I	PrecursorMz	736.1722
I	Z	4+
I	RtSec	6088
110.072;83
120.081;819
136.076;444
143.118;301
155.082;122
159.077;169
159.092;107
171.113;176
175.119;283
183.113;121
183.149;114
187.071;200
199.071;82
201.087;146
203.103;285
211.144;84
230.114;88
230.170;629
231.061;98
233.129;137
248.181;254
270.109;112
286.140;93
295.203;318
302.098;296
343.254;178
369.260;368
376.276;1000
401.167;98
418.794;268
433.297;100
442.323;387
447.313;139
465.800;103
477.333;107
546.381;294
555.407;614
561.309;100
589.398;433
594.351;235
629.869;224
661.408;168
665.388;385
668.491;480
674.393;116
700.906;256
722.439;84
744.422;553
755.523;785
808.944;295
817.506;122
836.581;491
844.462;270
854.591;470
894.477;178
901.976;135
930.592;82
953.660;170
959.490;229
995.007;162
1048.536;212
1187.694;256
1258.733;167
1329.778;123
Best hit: (+229.16)-LVLLSVVADDAESAAAGAELLDK(+229.16)GR - 99%
Mods: a TMT 6/10/11-plex tag on the N-terminus and a TMT 6/10/11-plex tag on K23
Theoretical neutral mass: 2940.6537 Da
Precursor mass error: +2.0 ppm
Share of listed intensity explained: 64%
Backbone bonds with an ion: 20 of 24
Species: Synechococcus elongatus
Order not fixed by the main ion series: G17-E19, L21-D22, K23-G24
Labelled peaks:
755.523 → b5
230.170 → whole tag
555.407 → b3
744.422 → y13++
836.581 → b6-H2O
668.491 → b4
854.591 → b6
589.398 → y3
442.323 → b2
665.388 → y11++
295.203 → y3++
143.118 → VA-CO internal
302.098 → ADD internal
808.944 → y14++
175.119 → y1
844.462 → y15++
700.906 → y12++
1187.694 → y9
594.351 → y9++
959.490 → y17++
629.869 → y10++
187.071 → AD internal
343.254 → b1
171.113 → VA internal
953.660 → b7
159.077 → SA internal
1258.733 → y10
995.007 → y18++
201.087 → AE internal
901.976 → y16++
1329.778 → y11
817.506 → y5
465.800 → y6++
401.167 → VADD internal
231.061 → DD internal
286.140 → VAD internal
230.114 → SAA internal
930.592 → y6

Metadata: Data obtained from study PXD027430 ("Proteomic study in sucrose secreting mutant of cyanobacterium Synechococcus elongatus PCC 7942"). Source species: Synechococcus elongatus PCC 7942 = FACHB-805. Sample conditions: strain: PCC 7942. Digestion enzyme: trypsin. Run on Q Exactive HF.